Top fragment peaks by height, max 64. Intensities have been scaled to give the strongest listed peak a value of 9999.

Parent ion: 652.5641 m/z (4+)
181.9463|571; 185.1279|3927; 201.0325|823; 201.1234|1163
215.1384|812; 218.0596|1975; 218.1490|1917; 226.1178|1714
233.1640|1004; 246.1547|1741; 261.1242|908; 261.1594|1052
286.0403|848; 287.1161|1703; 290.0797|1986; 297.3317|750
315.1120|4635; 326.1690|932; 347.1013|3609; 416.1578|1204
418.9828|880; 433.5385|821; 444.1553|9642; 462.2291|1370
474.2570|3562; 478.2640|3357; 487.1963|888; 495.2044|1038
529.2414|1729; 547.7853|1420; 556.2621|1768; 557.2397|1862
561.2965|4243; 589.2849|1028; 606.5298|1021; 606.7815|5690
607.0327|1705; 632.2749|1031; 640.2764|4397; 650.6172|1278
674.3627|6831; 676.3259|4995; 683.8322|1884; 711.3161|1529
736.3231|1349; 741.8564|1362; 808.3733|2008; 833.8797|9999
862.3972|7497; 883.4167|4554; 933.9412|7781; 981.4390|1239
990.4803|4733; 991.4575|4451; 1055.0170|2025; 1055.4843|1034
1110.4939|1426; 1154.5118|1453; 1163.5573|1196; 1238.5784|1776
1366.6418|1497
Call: ALPGC(+57.02)EITVGQDKEC(+57.02)ERWPYAK - 90%
PTMs: carbamidomethylation on C5 and carbamidomethylation on C15; Elemental formula: C113H175N31O36S2; Share of listed intensity explained: 50%; Backbone bonds with an ion: 10 of 21; Protein: Glutamine amidotransferase-like class 1 domain-containing protein 3, mitochondrial (LOC106612300, A0A1S3SWU6); Location: 145-166; Protein's organism: Salmo salar; Measured neutral mass: 2606.227 Da
Fragment ions: [(185.1279, "b2"), (201.1234, "y2-NH3"), (218.1490, "y2"), (315.1120, "int PGC(+57.02)"), (347.1013, "int GC(+57.02)E"), (444.1553, "int PGC(+57.02)E"), (478.2640, "y4"), (556.2621, "y13³⁺"), (557.2397, "int PGC(+57.02)EI"), (589.2849, "y14³⁺"), (606.5298, "y20⁴⁺"), (676.3259, "b13-H2O²⁺"), (683.8322, "y10²⁺"), (808.3733, "y20³⁺"), (833.8797, "y13²⁺"), (883.4167, "y14²⁺"), (933.9412, "y15²⁺"), (990.4803, "y16²⁺"), (1055.0170, "y17²⁺"), (1154.5118, "y19-H2O²⁺"), (1238.5784, "y9"), (1366.6418, "y10")]
Probable second peptide in the scan: ARFLADKYEWDVSEAR, charge 3, m/z 652.66; its peaks: y2 246.1547, y4 462.2291, y5 561.2965, b6 674.3627, y7 862.3972

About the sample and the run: The sample derives from Salmo salar. Proteolysis: trypsin. Instrument and fragmentation method: Q Exactive, HCD.